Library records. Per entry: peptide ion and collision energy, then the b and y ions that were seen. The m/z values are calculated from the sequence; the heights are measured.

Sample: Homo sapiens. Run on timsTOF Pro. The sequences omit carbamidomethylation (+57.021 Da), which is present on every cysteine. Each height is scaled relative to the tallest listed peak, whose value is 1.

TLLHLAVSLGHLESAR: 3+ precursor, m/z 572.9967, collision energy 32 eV
333.188(0.566) [y(3)]
356.690(0.591) [y(6)++]
385.201(0.315) [y(7)++]
441.743(0.409) [y(8)++]
462.231(0.419) [y(4)]
465.282(0.483) [b(4)]
485.259(0.566) [y(9)++]
534.793(0.596) [y(10)++]
570.312(0.310) [y(11)++]
571.838(0.621) [b(11)++]
575.315(0.428) [y(5)]
578.366(0.488) [b(5)]
626.854(0.566) [y(12)++]
628.380(0.202) [b(12)++]
649.403(0.399) [b(6)]
695.383(0.719) [y(13)++]
712.374(0.266) [y(6)]
748.472(1.000) [b(7)]
751.926(0.414) [y(14)++]
769.395(0.389) [y(7)]
835.504(0.453) [b(8)]
882.479(0.719) [y(8)]
969.511(0.291) [y(9)]
1005.609(0.438) [b(10)]
1068.580(0.434) [y(10)]
1139.617(0.320) [y(11)]
1252.701(0.177) [y(12)]

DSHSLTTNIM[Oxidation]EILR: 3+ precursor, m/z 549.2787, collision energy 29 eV
288.203(0.311) [y(2)]
339.186(0.311) [y(5)++]
340.125(0.329) [b(3)]
401.287(1.000) [y(3)]
427.157(0.286) [b(4)]
428.693(0.096) [b(8)++]
530.330(0.475) [y(4)]
540.241(0.261) [b(5)]
623.274(0.232) [b(11)++]
641.289(0.179) [b(6)]
677.365(0.832) [y(5)]
742.337(0.439) [b(7)]
790.449(0.307) [y(6)]
856.380(0.207) [b(8)]
904.492(0.161) [y(7)]
969.464(0.218) [b(9)]
1005.540(0.218) [y(8)]

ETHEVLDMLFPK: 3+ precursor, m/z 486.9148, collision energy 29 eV
244.166(1.000) [y(2)]
368.156(0.376) [b(3)]
391.234(0.407) [y(3)]
497.199(0.309) [b(4)]
504.318(0.536) [y(4)]
596.267(0.320) [b(5)]
635.359(0.505) [y(5)]
750.385(0.351) [y(6)]
824.378(0.392) [b(7)]
863.470(0.309) [y(7)]
955.419(0.314) [b(8)]

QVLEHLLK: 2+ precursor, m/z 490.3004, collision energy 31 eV
341.218(0.603) [b(3)]
373.281(0.757) [y(3)]
470.261(0.402) [b(4)]
510.340(0.228) [y(4)]
607.320(0.360) [b(5)]
639.382(1.000) [y(5)]
720.404(0.476) [b(6)]
752.466(0.582) [y(6)]
851.535(0.534) [y(7)]

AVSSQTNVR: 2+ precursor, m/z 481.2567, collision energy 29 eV
388.230(0.211) [y(3)]
473.235(0.343) [b(5)]
489.278(0.270) [y(4)]
617.337(0.185) [y(5)]
688.326(0.211) [b(7)]
704.369(0.328) [y(6)]
791.401(1.000) [y(7)]

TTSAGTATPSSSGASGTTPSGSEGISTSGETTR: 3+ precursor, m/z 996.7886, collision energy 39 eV
506.257(0.510) [y(4)]
519.241(0.556) [b(6)]
563.278(0.575) [y(5)]
590.278(0.647) [b(7)]
650.310(0.693) [y(6)]
691.326(0.294) [b(8)]
733.342(0.601) [y(15)++]
751.358(0.601) [y(7)]
783.866(0.745) [y(16)++]
788.378(0.608) [b(9)]
838.390(0.660) [y(8)]
862.900(0.614) [y(18)++]
906.416(0.699) [y(19)++]
951.474(0.418) [y(9)]
970.446(0.346) [y(21)++]
1008.496(1.000) [y(10)]
1049.475(0.366) [b(12)]
1057.478(0.562) [y(23)++]
1106.496(0.529) [b(13)]
1149.520(0.699) [y(25)++]
1177.533(0.373) [b(14)]
1200.044(0.608) [y(26)++]
1264.565(0.065) [b(15)]
1321.587(0.163) [b(16)]
1368.624(0.353) [y(14)]
1465.677(0.268) [y(15)]
1523.682(0.399) [b(18)]
1566.724(0.124) [y(16)]

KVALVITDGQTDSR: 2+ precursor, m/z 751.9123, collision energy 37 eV
412.292(0.748) [b(4)]
478.226(0.630) [y(4)]
511.360(0.849) [b(5)]
606.284(0.992) [y(5)]
624.444(1.000) [b(6)]
663.306(0.765) [y(6)]
725.492(0.260) [b(7)]
778.333(0.807) [y(7)]
879.380(0.454) [y(8)]
992.464(0.571) [y(9)]
1091.533(0.428) [y(10)]
1241.674(0.479) [b(12)]
1275.654(0.328) [y(12)]
1374.722(0.815) [y(13)]

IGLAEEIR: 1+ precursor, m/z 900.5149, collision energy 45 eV
284.197(1.000) [b(3)]
355.234(0.708) [b(4)]
546.288(0.480) [y(4)]
613.319(0.789) [b(6)]
617.325(0.634) [y(5)]
726.403(0.667) [b(7)]

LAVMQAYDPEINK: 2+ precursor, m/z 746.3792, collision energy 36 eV
284.197(0.409) [b(3)]
543.296(1.000) [b(5)]
600.335(0.781) [y(5)]
715.362(0.467) [y(6)]
878.425(0.876) [y(7)]
949.463(0.543) [y(8)]
1077.521(0.276) [y(9)]
1208.562(0.505) [y(10)]
1307.630(0.428) [y(11)]

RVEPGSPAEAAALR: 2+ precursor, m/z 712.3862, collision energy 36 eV
385.219(1.000) [b(3)]
501.314(0.725) [y(5)]
626.326(0.736) [b(6)]
630.357(0.557) [y(6)]
942.500(0.497) [y(10)]
1039.553(0.335) [y(11)]
1065.532(0.114) [b(11)]
1136.569(0.365) [b(12)]
1249.654(0.365) [b(13)]

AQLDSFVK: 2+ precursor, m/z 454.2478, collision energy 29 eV
393.250(0.802) [y(3)]
480.282(0.460) [y(4)]
515.246(0.643) [b(5)]
595.309(1.000) [y(5)]
708.393(0.707) [y(6)]
761.383(0.690) [b(7)]

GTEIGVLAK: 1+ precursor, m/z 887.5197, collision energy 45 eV
331.234(0.698) [y(3)]
458.225(1.000) [b(5)]
487.324(0.314) [y(5)]
557.293(0.585) [b(6)]
670.377(0.528) [b(7)]
729.451(0.616) [y(7)]

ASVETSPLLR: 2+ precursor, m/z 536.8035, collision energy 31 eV
258.145(0.565) [b(3)]
387.187(0.448) [b(4)]
401.287(0.455) [y(3)]
498.340(0.214) [y(4)]
585.372(1.000) [y(5)]
672.320(0.480) [b(7)]
686.420(0.747) [y(6)]
785.404(0.669) [b(8)]
815.462(0.493) [y(7)]
914.531(0.552) [y(8)]
1001.563(0.520) [y(9)]